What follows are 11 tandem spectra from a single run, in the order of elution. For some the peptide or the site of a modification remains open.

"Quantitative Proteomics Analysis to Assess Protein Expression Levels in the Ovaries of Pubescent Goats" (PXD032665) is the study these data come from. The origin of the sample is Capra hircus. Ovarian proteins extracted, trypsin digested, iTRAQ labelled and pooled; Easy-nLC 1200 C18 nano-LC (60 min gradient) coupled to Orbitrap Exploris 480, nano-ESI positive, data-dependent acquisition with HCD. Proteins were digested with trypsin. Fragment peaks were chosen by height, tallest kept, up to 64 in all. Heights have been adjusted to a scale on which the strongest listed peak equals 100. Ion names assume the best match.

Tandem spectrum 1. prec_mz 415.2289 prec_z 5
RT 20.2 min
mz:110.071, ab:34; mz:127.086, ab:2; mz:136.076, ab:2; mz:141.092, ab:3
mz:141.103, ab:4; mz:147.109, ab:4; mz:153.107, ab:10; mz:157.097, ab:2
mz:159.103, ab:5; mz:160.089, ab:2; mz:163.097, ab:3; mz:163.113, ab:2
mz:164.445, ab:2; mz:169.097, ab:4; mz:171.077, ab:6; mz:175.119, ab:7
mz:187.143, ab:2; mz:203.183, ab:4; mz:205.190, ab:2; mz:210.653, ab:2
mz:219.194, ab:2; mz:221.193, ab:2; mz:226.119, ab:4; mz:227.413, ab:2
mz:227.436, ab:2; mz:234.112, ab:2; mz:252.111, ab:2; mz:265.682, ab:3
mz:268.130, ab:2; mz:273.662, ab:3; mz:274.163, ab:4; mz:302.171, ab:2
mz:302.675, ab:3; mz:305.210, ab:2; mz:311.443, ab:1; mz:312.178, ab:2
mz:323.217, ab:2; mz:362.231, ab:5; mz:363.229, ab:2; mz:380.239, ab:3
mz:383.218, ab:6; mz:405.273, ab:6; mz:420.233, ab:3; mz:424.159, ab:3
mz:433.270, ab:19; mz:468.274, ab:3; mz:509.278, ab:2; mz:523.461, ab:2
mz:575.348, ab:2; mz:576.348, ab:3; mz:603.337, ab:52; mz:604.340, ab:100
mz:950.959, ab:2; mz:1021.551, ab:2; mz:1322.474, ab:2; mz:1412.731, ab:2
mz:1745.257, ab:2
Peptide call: no confident match

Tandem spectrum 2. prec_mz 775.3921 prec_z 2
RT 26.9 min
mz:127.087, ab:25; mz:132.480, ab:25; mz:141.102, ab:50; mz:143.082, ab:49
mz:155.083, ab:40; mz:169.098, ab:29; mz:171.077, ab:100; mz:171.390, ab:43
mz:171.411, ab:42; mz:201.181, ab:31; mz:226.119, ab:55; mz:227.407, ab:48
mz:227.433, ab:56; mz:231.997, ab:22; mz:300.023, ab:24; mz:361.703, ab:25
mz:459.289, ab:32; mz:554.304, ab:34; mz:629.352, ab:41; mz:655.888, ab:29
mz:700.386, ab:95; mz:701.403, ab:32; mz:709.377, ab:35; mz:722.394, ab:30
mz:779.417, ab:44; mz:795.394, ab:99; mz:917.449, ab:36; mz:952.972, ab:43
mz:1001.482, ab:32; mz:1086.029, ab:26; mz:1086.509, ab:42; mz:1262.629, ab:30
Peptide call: no peptide assigned

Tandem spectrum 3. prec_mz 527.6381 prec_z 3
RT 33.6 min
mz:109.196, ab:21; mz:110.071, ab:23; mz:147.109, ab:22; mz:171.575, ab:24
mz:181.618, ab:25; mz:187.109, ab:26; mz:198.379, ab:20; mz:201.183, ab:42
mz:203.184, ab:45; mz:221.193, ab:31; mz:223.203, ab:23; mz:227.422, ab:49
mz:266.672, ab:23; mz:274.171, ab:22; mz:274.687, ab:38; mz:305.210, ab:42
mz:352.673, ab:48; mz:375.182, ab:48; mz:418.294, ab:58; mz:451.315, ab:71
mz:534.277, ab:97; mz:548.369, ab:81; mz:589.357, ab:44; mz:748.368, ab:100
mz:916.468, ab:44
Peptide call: no reliable match

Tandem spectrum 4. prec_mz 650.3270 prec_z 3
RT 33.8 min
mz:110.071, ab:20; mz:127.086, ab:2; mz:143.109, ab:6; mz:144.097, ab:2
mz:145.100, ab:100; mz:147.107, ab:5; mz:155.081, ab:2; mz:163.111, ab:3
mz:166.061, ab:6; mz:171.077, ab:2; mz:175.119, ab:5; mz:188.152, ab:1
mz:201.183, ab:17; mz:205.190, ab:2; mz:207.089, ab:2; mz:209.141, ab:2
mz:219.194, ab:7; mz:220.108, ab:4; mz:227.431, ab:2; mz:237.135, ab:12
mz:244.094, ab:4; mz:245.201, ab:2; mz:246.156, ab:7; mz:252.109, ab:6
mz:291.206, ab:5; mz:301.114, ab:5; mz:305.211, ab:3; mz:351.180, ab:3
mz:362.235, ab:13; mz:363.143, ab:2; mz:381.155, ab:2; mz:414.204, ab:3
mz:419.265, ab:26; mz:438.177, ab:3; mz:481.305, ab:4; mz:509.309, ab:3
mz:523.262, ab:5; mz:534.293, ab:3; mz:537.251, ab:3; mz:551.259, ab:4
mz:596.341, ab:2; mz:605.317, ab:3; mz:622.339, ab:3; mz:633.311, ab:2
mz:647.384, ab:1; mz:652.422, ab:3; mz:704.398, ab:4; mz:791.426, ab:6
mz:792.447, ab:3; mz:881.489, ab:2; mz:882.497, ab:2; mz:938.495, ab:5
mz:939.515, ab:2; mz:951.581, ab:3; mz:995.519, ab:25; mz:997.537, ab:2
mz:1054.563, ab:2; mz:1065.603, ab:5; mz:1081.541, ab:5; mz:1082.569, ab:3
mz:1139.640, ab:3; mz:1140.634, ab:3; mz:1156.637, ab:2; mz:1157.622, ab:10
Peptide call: none found

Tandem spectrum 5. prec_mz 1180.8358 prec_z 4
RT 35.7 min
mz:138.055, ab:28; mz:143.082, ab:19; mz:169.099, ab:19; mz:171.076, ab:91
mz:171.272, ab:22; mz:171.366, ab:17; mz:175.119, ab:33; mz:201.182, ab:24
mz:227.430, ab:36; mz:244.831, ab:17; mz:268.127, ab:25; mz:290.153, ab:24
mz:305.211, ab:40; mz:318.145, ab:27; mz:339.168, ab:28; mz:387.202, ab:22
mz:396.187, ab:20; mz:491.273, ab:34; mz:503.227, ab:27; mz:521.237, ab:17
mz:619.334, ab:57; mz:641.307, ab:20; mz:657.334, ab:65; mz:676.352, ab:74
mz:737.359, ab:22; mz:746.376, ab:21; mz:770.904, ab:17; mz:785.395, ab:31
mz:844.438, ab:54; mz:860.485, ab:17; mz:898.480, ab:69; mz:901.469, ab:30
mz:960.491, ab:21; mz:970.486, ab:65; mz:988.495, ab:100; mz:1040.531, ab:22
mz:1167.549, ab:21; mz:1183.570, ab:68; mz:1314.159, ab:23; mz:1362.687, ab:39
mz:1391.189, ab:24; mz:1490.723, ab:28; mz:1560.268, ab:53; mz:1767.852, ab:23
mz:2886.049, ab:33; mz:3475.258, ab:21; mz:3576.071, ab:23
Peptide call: no reliable match

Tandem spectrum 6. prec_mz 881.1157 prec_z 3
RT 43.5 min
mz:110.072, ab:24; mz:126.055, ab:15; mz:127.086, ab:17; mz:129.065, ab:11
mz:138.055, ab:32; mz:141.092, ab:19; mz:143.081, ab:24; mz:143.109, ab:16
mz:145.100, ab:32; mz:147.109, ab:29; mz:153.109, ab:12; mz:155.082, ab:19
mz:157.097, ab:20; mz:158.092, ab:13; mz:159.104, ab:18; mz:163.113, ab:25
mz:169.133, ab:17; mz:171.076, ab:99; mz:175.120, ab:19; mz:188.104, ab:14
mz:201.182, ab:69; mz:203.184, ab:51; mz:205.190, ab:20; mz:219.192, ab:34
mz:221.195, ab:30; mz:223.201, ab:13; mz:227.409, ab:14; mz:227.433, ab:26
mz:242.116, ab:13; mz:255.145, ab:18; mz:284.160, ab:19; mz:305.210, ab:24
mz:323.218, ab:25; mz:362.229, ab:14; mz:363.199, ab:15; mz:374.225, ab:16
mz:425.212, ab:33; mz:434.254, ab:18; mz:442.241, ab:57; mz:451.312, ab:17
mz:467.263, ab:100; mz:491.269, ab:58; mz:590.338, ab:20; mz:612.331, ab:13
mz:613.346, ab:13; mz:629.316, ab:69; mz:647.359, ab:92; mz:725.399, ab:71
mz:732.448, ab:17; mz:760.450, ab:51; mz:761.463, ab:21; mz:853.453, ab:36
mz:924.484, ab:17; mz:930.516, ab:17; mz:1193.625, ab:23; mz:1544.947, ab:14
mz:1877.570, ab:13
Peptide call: no confident match

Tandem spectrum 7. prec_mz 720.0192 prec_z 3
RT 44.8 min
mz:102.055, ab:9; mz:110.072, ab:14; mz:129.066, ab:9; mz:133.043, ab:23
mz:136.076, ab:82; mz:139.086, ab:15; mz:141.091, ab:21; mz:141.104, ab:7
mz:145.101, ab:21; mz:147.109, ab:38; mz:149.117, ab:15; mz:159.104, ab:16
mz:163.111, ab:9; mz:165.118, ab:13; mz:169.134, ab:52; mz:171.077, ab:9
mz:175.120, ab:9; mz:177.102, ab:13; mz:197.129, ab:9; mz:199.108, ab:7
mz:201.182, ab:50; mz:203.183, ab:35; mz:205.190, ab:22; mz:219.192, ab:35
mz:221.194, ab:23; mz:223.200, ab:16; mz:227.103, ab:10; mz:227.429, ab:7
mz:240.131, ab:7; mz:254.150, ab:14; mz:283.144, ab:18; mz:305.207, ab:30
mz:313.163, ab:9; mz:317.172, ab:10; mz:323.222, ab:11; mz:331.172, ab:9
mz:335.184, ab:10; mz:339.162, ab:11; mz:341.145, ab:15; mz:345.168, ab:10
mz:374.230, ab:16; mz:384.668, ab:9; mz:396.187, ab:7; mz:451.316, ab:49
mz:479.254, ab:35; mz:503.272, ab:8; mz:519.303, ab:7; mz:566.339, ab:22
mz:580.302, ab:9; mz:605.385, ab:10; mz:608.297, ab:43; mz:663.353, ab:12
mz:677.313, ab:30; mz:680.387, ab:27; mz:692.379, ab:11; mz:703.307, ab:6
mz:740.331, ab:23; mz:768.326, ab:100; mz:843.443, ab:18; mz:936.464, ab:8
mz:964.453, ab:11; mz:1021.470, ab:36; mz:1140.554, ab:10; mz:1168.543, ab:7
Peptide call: no peptide assigned

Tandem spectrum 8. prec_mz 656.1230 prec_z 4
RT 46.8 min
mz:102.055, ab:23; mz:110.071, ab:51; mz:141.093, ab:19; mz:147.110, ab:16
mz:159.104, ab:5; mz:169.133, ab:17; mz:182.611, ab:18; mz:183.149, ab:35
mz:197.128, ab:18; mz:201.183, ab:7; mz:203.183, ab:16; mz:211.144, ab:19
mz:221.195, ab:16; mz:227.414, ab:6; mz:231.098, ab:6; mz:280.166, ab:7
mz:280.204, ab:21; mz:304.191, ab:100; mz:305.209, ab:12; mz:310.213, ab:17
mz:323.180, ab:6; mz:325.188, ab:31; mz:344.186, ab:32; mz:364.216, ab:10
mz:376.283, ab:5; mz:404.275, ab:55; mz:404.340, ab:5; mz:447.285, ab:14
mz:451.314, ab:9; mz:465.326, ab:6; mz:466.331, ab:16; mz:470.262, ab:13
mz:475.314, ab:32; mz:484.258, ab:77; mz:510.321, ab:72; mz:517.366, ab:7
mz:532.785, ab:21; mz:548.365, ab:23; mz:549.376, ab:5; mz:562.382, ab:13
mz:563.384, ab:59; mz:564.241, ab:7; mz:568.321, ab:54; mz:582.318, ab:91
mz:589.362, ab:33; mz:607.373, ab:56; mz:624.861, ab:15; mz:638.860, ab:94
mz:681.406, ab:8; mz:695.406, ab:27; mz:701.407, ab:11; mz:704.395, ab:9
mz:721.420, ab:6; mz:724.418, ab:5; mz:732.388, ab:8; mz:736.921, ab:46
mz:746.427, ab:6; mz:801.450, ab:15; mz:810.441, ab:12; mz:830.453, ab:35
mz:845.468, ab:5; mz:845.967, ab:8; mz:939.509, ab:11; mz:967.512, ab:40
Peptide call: none found

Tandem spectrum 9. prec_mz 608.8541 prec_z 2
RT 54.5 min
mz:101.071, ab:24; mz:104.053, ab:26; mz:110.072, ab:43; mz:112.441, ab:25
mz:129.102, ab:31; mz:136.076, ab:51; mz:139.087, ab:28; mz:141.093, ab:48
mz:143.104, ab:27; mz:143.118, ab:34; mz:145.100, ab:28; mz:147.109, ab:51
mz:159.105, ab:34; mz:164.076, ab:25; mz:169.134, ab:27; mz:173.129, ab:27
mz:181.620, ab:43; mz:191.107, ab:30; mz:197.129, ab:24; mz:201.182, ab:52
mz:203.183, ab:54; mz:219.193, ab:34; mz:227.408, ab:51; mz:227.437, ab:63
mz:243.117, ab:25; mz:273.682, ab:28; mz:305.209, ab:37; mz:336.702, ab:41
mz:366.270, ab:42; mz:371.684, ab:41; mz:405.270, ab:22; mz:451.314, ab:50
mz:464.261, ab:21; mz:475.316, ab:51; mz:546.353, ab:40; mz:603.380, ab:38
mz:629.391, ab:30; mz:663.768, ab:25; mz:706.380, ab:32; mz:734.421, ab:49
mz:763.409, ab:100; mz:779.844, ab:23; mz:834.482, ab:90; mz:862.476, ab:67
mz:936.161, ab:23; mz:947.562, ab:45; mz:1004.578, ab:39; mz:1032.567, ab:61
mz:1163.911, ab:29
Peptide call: no reliable match

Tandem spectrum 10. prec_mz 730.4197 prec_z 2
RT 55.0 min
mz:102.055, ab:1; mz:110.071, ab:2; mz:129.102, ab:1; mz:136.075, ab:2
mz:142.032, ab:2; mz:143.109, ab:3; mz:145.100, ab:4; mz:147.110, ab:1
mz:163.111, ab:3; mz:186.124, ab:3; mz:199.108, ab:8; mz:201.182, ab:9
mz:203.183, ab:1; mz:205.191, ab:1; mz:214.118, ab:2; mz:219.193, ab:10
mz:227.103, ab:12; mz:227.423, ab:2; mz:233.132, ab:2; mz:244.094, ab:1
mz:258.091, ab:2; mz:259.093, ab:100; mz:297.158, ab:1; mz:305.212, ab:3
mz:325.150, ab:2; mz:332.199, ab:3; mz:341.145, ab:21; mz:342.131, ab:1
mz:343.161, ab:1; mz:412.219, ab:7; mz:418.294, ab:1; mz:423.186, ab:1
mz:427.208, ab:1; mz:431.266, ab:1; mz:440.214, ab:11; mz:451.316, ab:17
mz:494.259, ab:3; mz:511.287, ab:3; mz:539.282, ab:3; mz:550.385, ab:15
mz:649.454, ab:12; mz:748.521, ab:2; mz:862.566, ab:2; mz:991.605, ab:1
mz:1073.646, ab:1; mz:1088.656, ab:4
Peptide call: unknown

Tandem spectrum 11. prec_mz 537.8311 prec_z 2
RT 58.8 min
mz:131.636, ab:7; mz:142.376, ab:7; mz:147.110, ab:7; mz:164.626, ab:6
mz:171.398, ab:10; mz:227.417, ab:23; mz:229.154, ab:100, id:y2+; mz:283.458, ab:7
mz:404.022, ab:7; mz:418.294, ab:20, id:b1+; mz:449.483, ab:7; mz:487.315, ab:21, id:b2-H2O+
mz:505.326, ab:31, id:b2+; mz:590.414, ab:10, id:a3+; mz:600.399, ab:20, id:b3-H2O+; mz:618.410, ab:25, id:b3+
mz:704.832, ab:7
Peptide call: [iTRAQ8plex]-LSLPMPI
Confidence: 60%